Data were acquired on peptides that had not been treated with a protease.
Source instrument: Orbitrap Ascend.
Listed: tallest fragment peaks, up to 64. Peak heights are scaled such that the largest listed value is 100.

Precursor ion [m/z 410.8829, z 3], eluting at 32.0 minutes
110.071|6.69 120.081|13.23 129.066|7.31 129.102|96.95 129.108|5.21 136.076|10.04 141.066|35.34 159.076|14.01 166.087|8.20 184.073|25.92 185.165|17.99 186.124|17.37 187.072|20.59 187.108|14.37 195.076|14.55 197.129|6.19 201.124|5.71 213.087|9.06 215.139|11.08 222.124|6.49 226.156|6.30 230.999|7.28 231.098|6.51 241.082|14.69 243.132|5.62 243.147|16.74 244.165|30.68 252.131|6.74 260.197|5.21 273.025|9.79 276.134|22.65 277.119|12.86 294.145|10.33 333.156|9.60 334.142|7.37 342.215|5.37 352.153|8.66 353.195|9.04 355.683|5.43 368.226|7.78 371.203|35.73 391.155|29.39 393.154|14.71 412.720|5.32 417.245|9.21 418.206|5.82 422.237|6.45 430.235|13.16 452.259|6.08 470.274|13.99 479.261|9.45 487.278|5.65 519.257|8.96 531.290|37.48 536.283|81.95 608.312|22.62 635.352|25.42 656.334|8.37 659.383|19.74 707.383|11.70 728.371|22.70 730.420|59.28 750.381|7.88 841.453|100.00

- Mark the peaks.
  231.098 is a2, 241.082 is b2-H2O, 243.132 is y2-H2O, 417.245 is y3, 430.235 is y7++, 531.290 is y4, 659.383 is y5, 730.420 is y6, 841.453 is y7-H2O

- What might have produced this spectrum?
    EEIEAKNREL (prob. 99%)

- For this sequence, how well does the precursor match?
  The error is +1.4 ppm relative to the theoretical m/z of 410.8823.

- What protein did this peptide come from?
  Regulator of nonsense transcripts 3B (UPF3B, Q9BZI7), residues 183 to 192.

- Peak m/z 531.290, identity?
  m/z 531.290 is labelled y4, which refers to the last 4 residues (NREL), charge 1+.

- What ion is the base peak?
  The identity of the m/z 841.453 peak is y7-H2O: the last 7 residues (EAKNREL), charge 1+ after loss of water.